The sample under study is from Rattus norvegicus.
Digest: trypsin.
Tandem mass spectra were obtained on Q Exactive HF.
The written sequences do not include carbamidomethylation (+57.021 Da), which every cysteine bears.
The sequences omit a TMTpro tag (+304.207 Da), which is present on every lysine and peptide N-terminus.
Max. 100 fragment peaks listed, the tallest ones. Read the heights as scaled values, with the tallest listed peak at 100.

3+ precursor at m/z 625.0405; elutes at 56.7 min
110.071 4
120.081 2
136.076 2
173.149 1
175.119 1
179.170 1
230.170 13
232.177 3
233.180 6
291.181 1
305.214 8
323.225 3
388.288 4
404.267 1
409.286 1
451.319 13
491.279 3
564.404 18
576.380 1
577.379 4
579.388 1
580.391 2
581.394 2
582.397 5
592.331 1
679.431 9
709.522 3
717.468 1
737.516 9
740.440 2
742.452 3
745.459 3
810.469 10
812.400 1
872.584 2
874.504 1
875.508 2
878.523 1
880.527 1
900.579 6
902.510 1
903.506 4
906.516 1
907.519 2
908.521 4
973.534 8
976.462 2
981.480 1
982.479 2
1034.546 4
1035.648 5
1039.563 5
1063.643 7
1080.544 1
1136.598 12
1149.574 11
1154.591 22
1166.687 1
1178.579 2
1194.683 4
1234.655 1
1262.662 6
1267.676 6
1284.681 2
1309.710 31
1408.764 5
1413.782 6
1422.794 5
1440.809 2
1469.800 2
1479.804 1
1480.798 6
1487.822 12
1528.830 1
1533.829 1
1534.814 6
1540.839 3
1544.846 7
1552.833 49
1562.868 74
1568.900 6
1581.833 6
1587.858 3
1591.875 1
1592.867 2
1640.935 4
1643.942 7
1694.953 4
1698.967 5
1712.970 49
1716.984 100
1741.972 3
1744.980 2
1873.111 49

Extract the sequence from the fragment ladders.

The neutral mass calculated from the precursor m/z 625.0405 and charge 3+ is 1872.100 Da.

We read the y series from the C-terminus, starting from water plus a proton (19.018):
y1 451.319: +432.301 = K(+304.21)
y2 564.404: +113.085 = L/I
y3 679.431: +115.027 = D
y4 810.469: +131.038 = M
y5 973.534: +163.065 = Y
y6 1136.598: +163.064 = Y
Between the last y ion and the whole peptide (MH+): 736.51 = K(+304.21) with the terminal +304.21

The b ions, taken from the N-terminus, build up from a proton (1.007):
b1 737.516: +736.509 = K(+304.21) with the terminal +304.21
b2 900.579: +163.063 = Y
b3 1063.643: +163.064 = Y
b4 1194.683: +131.040 = M
b5 1309.710: +115.027 = D
b6 1422.794: +113.084 = L/I
Gap from the last b ion to MH+ - H2O: 432.30 = K(+304.21)

The peptide that matches is KYYMDLK, with a calculated mass of 1872.100 Da. The mass differences alone cannot distinguish L from I.

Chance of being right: 0.99
Fragment matches:
136.08: Imm-Y
305.21: whole tag
451.32: y1
564.40: y2
679.43: y3
709.52: a1
737.52: b1
810.47: y4
872.58: a2
900.58: b2
973.53: y5
1035.65: a3
1063.64: b3
1136.60: y6
1166.69: a4
1194.68: b4
1309.71: b5
1422.79: b6
1873.11: p